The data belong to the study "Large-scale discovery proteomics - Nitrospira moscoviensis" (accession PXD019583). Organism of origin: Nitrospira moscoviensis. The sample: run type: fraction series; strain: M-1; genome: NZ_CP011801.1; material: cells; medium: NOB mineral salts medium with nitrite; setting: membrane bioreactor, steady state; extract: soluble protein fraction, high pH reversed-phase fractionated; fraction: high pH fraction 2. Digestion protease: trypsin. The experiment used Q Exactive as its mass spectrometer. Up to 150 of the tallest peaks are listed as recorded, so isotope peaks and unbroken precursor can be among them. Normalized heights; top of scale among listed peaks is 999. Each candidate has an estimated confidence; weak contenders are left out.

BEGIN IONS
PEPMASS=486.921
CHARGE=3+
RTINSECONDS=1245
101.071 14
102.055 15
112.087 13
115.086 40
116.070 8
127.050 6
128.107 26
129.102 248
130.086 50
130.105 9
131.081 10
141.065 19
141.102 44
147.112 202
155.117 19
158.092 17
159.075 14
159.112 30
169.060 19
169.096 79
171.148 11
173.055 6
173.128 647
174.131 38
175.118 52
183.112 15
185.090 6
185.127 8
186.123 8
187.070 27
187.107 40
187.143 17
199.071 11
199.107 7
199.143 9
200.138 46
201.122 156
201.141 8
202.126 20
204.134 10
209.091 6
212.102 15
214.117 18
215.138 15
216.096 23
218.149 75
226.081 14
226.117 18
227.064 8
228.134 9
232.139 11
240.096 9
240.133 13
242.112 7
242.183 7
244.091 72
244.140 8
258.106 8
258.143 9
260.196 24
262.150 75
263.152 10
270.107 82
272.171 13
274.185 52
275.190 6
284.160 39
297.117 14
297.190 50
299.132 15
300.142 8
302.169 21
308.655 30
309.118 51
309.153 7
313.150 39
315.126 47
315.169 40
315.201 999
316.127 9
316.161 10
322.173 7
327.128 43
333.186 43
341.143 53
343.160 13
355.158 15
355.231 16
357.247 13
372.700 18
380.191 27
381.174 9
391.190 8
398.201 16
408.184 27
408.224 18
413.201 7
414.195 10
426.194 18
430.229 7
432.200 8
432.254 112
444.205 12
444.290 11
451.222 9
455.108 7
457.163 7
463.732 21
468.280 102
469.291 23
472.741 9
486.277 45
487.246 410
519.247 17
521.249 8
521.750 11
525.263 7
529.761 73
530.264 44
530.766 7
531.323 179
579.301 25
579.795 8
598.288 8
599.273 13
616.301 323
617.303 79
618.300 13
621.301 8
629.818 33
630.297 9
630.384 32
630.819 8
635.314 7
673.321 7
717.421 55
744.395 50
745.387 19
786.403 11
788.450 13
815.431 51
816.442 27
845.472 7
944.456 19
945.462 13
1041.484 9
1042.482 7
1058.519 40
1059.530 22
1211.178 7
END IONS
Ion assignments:
y1 +R: 175.12
y2 +S: 262.15
y3 +E: 391.19
y4 +Q: 519.25
y5 +P: 616.30
y5++: 308.66
y6 +K: 744.40
y6++: 372.70
y7 +A: 815.43
y7++: 408.22
y8++ +E: 472.74
y9 +N: 1058.52
y9++: 529.76
y10++ +V: 579.30
y11++ +T: 629.82
b2 +SL: 201.12
b3 +T: 302.17
y1-NH3: 158.09
y2-H2O: 244.14
y5-H2O: 598.29
y5-NH3: 599.27
y5-NH3++: 300.14
y8-H2O++: 463.73
y9-NH3: 1041.48
y9-NH3++: 521.25
y11-NH3++: 621.30
b2-H2O: 183.11
b3-H2O: 284.16
a2: 173.13
internal NEA-H2O: 297.12
internal AKP: 297.19
internal NEA: 315.13
internal VNE: 343.16
internal PQE: 355.16
internal VNEA: 414.20
Q immonium: 101.07
E immonium: 102.06
R-NH3 immonium: 112.09
a2 isotope: 174.13
b2 isotope: 202.13
y2 isotope: 263.15
y5++ isotope: 309.15
internal NEA isotope: 316.13
y9++ isotope: 530.26
y9++ 2nd isotope: 530.77
y5 isotope: 617.30
y9-NH3 isotope: 1042.48
y9 isotope: 1059.53
Match: SLTVNEAKPQESR
Est. probability: 0.99
Theoretical neutral mass: 1457.7474 Da | Bonds covered: 11 of 12 | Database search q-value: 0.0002 | Source protein: Putative RNA-binding protein RbpA (rbpA, A0A0K2G8D2) | Organism: Nitrospira moscoviensis | Stretches of unproven order: S1-L2
Probably co-isolated: EGASVVVTGR (2+), giving b2 187.07, y2 232.14, b3 258.11, y3 333.19, y4 432.25, b5 444.21, y5 531.32, y7 717.42